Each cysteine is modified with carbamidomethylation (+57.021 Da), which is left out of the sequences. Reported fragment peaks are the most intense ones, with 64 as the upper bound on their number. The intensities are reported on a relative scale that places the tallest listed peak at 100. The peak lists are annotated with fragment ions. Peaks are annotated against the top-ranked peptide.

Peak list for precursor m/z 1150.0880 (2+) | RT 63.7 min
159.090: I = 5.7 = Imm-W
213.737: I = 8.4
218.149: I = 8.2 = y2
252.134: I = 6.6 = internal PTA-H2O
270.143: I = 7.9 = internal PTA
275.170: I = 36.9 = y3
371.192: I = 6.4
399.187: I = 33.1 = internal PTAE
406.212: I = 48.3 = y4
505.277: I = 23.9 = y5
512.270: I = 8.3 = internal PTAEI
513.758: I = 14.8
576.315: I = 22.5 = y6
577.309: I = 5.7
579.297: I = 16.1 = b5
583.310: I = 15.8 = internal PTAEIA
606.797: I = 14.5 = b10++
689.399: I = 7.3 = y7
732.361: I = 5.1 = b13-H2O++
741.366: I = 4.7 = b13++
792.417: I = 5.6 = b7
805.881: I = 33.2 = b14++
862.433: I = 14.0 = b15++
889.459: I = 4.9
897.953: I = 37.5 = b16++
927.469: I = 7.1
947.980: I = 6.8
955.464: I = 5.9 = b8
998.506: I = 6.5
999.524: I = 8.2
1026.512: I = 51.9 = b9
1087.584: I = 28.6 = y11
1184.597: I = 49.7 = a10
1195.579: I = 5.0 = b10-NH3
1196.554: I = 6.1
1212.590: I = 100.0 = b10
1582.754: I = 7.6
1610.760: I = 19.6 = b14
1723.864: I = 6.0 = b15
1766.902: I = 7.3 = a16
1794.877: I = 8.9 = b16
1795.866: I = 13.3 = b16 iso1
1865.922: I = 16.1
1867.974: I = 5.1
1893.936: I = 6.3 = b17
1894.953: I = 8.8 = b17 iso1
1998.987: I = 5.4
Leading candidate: HIRGDVNYAWPTAEIAVMGAK
Posterior probability: 99%
Formula: C103H159N29O29S
Monoisotopic mass: 2298.1579 Da
Matched intensity: 86%
Bonds covered: 12 of 20
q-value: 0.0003
Neutral mass: 2298.161 Da
Residues the ladder does not order: H1-D5, V6-N7, P11-A13, A20-K21

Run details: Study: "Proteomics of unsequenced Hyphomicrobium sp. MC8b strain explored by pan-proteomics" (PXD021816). Sample: Hyphomicrobium sp. MC8b. Sample conditions: strain: MC8b; material: cells; medium: mineral minimal medium; time: exponential phase; genome: PRJEB40967. Protein cleavage by trypsin. Data acquired on Q Exactive HF.